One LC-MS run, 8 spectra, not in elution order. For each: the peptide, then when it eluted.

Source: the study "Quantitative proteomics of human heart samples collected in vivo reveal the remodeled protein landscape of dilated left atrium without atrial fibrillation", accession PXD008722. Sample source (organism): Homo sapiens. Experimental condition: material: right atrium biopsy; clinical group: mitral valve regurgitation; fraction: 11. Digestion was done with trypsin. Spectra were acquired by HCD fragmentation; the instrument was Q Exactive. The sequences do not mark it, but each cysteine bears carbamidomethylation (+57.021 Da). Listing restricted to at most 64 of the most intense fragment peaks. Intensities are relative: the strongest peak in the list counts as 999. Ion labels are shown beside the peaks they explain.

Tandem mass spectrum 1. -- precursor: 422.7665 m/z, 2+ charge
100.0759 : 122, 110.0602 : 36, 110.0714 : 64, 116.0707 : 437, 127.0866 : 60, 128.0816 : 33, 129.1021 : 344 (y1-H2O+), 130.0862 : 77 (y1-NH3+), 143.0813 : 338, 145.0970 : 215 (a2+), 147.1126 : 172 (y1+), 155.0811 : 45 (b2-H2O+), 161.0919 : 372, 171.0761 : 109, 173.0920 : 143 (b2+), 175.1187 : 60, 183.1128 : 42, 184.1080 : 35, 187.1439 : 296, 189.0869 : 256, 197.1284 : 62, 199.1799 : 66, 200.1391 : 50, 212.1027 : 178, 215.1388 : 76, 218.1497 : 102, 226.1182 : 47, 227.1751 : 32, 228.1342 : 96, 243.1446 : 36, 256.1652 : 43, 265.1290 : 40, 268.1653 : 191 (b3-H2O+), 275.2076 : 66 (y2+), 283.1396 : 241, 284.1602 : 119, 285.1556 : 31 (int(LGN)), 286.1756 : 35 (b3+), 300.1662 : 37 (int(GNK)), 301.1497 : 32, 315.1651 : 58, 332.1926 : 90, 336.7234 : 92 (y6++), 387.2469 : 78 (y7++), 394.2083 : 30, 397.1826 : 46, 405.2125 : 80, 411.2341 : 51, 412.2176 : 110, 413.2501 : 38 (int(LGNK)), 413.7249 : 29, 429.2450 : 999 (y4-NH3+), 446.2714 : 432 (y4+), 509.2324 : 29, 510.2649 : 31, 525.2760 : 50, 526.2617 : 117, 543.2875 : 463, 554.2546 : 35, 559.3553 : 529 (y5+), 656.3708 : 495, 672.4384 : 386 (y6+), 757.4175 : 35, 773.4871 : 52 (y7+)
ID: ATLLGNKK, almost certain
Retention time: 8.6 min

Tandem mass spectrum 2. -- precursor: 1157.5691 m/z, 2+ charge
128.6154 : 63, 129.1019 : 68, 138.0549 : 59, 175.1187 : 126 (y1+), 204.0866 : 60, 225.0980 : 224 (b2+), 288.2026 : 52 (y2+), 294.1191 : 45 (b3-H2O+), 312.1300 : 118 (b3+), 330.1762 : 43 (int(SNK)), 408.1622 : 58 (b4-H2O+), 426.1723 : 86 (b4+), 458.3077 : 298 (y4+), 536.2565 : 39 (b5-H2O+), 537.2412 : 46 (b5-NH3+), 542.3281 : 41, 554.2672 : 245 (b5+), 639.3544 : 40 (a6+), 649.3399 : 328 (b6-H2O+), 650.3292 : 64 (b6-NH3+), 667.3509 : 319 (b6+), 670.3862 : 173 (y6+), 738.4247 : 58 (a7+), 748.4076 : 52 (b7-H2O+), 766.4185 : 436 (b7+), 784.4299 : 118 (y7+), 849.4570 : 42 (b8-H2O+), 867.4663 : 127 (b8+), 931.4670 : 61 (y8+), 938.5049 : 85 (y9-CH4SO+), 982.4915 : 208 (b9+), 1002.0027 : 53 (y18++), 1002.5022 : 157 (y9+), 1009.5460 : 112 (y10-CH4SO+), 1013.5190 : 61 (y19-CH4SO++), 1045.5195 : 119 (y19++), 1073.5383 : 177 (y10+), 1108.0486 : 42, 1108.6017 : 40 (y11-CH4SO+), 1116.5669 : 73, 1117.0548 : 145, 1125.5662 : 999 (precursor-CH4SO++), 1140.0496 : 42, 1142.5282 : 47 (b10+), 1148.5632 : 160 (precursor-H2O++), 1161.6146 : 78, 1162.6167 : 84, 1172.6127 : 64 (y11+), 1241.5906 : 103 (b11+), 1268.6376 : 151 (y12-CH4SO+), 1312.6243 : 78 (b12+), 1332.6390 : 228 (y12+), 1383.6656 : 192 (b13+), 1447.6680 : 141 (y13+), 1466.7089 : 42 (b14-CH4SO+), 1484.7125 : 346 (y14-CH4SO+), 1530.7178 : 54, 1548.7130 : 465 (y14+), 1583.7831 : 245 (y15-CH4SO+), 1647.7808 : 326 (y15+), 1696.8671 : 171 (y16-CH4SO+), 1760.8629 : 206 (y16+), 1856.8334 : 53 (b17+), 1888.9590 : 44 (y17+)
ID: SHSNKLVTDCVAAM(+15.99)NPDAVLR, almost certain
Retention time: 31.1 min

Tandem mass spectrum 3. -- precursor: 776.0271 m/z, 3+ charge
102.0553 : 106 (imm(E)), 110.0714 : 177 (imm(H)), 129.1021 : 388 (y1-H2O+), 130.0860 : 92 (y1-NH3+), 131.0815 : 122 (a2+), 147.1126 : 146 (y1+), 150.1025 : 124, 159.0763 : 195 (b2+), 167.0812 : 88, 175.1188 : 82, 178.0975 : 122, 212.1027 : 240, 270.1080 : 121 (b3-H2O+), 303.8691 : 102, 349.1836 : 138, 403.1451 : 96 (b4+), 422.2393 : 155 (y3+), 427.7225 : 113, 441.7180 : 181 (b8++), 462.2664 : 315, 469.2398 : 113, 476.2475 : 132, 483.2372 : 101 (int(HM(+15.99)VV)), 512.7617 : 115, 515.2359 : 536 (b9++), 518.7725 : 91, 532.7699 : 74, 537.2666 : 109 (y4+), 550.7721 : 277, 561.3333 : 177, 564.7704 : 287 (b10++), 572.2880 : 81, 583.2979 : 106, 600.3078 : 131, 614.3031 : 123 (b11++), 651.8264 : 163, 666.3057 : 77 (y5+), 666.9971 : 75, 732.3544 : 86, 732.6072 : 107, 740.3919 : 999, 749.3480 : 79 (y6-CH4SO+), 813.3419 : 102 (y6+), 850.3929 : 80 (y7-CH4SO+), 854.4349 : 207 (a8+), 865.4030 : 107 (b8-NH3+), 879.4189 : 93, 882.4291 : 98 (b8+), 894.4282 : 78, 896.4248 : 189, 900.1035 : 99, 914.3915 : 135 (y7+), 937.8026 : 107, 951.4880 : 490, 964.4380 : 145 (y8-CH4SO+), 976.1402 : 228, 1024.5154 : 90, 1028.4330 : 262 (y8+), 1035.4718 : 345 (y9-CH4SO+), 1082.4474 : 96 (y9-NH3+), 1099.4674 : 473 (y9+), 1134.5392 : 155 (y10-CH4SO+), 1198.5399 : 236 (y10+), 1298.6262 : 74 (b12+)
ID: ASEDLKTHM(+15.99)VVANTM(+15.99)EDFQK, almost certain
Retention time: 25.2 min

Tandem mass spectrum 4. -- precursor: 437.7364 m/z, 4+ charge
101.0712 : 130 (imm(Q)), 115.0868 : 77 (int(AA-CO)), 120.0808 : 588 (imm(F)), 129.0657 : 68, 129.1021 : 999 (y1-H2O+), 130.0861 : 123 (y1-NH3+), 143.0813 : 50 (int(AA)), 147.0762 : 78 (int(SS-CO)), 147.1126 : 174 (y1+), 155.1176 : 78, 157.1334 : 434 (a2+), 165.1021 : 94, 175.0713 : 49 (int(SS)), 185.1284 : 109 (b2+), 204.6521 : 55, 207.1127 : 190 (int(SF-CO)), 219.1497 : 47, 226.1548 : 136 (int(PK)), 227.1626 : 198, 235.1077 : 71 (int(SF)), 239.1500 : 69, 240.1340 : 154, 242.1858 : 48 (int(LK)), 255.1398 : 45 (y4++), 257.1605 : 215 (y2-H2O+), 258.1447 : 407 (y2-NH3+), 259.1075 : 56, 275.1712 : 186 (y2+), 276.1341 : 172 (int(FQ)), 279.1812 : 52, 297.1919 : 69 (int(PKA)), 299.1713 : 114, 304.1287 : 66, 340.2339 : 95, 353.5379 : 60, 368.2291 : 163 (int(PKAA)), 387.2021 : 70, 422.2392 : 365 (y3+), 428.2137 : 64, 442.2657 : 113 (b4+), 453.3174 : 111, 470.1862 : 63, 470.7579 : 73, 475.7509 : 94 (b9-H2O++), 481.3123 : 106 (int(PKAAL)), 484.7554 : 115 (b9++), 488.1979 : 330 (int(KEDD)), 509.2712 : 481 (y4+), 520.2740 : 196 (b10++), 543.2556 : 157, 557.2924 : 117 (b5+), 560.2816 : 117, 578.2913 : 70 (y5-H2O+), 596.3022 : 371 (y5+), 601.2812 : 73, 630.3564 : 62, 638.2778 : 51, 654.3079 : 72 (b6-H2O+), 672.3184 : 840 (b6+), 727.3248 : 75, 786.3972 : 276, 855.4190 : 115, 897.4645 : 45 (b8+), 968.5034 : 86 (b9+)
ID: ALKEDDPKAALSSFQK, almost certain
Retention time: 29.8 min

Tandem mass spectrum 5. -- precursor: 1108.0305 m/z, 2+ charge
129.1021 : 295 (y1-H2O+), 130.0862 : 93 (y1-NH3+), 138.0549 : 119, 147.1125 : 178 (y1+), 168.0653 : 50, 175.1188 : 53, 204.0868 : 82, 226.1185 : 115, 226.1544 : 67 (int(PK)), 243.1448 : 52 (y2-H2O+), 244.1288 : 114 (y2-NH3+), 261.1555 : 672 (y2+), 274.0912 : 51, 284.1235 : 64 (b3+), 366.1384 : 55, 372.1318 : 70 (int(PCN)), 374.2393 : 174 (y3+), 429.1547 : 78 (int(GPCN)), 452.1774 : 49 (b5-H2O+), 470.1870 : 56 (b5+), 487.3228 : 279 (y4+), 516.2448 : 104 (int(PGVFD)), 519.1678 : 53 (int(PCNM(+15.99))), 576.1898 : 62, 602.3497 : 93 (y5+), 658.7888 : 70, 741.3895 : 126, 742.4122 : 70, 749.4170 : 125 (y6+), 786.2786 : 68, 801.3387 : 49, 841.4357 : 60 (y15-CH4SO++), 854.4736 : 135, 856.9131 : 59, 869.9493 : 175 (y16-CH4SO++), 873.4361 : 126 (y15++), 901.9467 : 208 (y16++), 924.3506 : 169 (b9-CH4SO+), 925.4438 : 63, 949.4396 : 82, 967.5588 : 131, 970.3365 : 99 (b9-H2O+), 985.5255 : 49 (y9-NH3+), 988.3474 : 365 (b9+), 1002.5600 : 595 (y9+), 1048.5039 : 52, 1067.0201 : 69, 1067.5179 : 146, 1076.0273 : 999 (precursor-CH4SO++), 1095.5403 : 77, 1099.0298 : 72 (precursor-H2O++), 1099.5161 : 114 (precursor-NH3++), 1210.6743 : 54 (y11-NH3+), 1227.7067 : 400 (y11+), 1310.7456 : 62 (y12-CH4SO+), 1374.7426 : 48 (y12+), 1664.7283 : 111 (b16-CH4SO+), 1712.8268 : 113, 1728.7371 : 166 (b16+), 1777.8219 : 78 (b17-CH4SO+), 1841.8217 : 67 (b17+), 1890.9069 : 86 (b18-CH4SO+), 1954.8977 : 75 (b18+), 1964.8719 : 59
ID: (-17.03)-QATEGPCNM(+15.99)PKPGVFDLINK, almost certain
Retention time: 49.2 min

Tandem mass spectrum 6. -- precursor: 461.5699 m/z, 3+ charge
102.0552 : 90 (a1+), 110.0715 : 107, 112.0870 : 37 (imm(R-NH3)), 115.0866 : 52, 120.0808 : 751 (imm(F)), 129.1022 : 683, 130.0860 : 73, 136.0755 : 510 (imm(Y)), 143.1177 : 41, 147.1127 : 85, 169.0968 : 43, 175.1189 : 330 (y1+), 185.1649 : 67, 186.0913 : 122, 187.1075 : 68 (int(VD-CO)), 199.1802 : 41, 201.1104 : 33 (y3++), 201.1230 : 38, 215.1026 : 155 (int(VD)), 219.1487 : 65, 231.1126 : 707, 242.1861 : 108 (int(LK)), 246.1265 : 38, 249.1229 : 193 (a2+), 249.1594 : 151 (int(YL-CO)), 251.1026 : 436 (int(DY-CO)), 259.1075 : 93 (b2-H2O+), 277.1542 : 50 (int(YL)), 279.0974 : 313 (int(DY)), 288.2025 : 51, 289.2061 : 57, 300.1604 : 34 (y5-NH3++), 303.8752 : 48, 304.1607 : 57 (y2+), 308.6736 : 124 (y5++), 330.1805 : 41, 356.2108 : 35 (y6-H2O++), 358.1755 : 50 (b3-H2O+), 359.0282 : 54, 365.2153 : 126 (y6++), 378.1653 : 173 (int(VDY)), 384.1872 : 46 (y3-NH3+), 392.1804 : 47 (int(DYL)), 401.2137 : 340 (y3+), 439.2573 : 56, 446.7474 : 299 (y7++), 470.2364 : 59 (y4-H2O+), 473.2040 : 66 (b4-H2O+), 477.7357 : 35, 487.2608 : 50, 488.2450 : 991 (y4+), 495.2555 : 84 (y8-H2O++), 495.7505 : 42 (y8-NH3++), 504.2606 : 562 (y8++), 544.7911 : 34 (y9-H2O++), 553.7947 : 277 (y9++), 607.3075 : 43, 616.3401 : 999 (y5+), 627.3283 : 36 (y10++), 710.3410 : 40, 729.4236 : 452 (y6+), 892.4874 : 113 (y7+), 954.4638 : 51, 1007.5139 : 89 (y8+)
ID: EFVDYLKSPER, almost certain
Retention time: 36.5 min

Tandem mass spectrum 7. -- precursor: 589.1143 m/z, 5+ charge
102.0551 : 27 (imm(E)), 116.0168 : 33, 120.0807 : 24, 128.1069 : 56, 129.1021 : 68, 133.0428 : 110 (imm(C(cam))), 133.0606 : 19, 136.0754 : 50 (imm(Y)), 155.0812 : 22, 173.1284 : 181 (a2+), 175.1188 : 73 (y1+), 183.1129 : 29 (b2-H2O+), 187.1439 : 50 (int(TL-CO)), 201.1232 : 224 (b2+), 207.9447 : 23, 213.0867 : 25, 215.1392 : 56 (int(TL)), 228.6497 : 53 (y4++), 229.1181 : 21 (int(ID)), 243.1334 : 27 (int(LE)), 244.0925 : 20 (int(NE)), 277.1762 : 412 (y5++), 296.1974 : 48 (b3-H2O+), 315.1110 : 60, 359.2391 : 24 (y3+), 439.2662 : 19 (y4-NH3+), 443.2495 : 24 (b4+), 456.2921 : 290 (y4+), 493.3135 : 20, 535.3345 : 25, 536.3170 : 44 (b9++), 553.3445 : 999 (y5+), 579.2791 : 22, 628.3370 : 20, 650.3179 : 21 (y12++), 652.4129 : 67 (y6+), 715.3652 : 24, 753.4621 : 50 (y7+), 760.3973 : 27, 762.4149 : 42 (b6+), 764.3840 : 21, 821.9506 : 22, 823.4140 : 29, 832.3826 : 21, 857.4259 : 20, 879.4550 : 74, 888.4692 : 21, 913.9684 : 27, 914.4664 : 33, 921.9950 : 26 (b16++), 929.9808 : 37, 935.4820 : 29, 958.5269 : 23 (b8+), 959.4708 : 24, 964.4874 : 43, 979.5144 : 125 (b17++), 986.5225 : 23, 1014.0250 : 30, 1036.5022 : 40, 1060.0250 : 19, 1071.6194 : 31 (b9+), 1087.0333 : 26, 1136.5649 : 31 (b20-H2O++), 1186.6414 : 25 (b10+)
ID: VTLEYRPVIDKTLNEADCATVPPAIR, almost certain
Retention time: 51.3 min

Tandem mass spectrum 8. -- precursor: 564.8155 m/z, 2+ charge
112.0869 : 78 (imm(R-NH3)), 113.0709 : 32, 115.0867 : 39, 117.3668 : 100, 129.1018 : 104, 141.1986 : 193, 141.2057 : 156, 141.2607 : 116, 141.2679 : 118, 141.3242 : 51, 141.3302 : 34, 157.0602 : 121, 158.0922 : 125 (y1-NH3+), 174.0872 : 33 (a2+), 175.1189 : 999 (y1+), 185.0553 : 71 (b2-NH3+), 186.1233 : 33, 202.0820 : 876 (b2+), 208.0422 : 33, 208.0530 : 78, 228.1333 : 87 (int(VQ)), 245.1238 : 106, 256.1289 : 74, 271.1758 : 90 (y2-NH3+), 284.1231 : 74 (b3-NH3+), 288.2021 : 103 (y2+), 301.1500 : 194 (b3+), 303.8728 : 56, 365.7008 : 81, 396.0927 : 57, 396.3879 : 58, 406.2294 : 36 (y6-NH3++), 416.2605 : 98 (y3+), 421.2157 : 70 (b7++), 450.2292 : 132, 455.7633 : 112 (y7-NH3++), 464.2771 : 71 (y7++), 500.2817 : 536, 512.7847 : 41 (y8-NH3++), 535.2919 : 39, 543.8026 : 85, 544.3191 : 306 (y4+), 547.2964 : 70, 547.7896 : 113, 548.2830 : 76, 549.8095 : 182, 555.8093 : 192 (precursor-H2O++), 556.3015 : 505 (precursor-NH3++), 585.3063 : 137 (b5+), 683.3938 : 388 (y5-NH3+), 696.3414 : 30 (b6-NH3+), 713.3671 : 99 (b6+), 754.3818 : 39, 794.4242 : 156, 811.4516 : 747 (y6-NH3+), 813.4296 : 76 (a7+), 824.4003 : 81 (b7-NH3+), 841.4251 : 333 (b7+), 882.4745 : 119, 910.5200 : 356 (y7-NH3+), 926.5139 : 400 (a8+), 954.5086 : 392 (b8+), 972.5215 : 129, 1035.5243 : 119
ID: SNVQRQQIR, almost certain
Retention time: 6.8 min